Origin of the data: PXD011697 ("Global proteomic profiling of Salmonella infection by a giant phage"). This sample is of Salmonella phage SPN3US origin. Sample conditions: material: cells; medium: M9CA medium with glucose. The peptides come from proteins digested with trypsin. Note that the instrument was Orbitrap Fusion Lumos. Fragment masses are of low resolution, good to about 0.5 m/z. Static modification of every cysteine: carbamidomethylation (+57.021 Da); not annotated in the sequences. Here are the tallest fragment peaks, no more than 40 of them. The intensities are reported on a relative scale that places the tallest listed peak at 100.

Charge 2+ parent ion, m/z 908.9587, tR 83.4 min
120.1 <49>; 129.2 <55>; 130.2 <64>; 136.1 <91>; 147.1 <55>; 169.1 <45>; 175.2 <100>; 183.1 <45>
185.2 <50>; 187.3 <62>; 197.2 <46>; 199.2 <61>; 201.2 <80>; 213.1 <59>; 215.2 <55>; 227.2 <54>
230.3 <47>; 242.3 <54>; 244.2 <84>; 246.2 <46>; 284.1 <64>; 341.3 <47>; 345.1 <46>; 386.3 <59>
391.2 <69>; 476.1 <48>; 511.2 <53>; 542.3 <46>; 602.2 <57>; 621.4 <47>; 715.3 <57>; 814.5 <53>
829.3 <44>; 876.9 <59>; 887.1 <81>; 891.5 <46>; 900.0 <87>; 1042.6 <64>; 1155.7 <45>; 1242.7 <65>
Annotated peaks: {"169.1": "b2-H2O", "175.2": "y1", "244.2": "b3", "386.3": "y3", "391.2": "b4", "602.2": "y5", "715.3": "y6", "814.5": "y7", "900.0": "p-H2O^2", "1042.6": "y9", "1155.7": "y10", "1242.7": "y11"}
ID: ADGM[Oxidation]LASLDIVITDNPR, very strong, 99%
Chemical formula: C76H129N21O28S
Calculated monoisotopic mass: 1815.9037 Da
Precursor mass error: -0.4 ppm
Matched intensity: 34%
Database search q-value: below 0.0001
From protein: Putative virion structural protein 8 (SPN3US_0081, G5DEH4)
Residues: 224-240
Neutral mass: 1815.903 Da